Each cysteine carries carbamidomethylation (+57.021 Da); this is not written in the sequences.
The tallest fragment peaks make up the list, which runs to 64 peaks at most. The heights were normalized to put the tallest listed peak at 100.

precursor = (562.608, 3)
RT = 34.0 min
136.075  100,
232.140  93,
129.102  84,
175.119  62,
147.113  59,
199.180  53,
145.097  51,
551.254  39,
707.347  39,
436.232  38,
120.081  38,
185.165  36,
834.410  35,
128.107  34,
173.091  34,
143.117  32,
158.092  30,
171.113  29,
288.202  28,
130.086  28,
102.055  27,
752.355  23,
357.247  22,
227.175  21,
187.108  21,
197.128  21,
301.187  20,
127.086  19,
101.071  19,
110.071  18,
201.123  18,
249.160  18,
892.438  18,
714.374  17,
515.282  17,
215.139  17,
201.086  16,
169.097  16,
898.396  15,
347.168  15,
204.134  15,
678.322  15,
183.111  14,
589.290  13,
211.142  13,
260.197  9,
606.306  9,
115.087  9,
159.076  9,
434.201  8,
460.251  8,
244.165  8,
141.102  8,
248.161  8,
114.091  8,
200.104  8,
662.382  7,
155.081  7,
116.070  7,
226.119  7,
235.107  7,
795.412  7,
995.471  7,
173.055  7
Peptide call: TAQYLNDKYELDGR [secure]
Formula: C73H112N20O26
Monoisotopic mass: 1684.8057 Da
Explained intensity: 32%
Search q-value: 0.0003
Measured neutral mass: 1684.802 Da
Ion assignments: 101.07 Imm-Q; 102.06 Imm-E; 136.08 Imm-Y; 145.10 a2; 155.08 b2-H2O; 158.09 y1-NH3; 173.09 b2; 175.12 y1; 232.14 y2; 347.17 y3; 460.25 y4; 589.29 y5; 752.36 y6; 995.47 y8

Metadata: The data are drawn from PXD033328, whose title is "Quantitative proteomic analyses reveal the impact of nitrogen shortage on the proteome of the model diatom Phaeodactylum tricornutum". Biological source: Phaeodactylum tricornutum. Conditions of this sample: strain: Pt1 CCMP2561; material: cells; time: 7 days. Proteins were digested with trypsin. Run on Q Exactive HF, fragmented with HCD.